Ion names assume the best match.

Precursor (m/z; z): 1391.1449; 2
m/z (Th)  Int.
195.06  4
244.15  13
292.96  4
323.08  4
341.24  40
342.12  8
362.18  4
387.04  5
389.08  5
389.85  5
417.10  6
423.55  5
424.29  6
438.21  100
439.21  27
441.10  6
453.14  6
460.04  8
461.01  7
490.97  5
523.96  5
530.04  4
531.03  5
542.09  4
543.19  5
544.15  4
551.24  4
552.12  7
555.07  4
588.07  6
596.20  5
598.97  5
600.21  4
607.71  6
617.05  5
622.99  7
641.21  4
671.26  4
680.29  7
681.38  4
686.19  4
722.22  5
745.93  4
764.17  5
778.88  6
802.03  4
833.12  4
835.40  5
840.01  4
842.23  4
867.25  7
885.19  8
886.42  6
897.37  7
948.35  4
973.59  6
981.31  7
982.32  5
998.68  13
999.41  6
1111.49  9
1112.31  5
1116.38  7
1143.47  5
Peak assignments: 244.15 -> y2 | 341.24 -> y3 | 438.21 -> y4 | 439.21 -> y4 iso1 | 441.10 -> a4 | 551.24 -> y5 | 552.12 -> b5-H2O | 641.21 -> b6 | 680.29 -> y6 | 867.25 -> b8-H2O | 885.19 -> b8 | 998.68 -> b9 | 1111.49 -> b10 | 1112.31 -> b10 iso1
Candidates, best first:
  YAFSTAEDLIVDENAMDTDELPPPK [highly likely, 90%]
Modified residues: none; Precursor mass error: +0.5 ppm; Intensity explained: 49%; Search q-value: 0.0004; From protein: Integrator complex subunit 7 (defl, Q9VT41); Precursor neutral mass: 2780.275 Da

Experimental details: Organisms in this study: Drosophila melanogaster and Homo sapiens. Experimental condition: strain: S2. The peptides come from proteins digested with trypsin. Tandem mass spectra were obtained on Orbitrap Fusion. Expect fragment mass errors of up to 0.5 m/z.